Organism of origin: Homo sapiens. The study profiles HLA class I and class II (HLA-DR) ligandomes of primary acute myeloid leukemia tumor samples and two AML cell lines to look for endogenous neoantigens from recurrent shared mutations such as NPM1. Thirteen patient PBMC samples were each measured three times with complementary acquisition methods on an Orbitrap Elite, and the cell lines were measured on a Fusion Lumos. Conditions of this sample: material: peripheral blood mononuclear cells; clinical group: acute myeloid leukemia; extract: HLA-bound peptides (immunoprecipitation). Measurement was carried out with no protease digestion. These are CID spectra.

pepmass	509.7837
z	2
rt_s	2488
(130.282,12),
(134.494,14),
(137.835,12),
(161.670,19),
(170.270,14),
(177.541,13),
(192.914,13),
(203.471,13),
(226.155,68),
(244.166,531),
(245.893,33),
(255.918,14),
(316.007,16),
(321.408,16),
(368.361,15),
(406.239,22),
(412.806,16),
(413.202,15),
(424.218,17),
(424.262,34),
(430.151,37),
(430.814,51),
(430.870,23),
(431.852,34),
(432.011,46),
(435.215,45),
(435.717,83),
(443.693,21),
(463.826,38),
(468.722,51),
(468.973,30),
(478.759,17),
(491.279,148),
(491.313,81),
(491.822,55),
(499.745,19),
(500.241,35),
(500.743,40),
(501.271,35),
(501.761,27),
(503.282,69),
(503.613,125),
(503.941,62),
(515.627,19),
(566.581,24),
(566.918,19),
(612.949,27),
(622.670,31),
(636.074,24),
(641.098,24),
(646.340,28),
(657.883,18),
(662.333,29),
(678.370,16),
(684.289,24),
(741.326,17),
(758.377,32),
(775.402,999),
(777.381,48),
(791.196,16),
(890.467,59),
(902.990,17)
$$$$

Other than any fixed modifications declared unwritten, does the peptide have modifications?
No, nothing to report.

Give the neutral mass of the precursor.
1017.553 Da, the result of (m/z minus 1.00728) times 2.

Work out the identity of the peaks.
226.155: y2-H2O
244.166: y2
413.202: TVDP internal
501.271: precursor-NH3^2
646.340: y6
758.377: b7-NH3
775.402: b7
777.381: y7
890.467: y8

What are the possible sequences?
KLMSTVDPK
Chance of being right: 95%

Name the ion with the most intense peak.
m/z 775.402 is b7: the first 7 residues (KLMSTVD), charge 1+.

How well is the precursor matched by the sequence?
m/z (calc) = 509.7837; error = 0.0 ppm.

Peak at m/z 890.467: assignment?
The annotation at m/z 890.467 is y8, which stands for the last 8 residues (LMSTVDPK), charge 1+.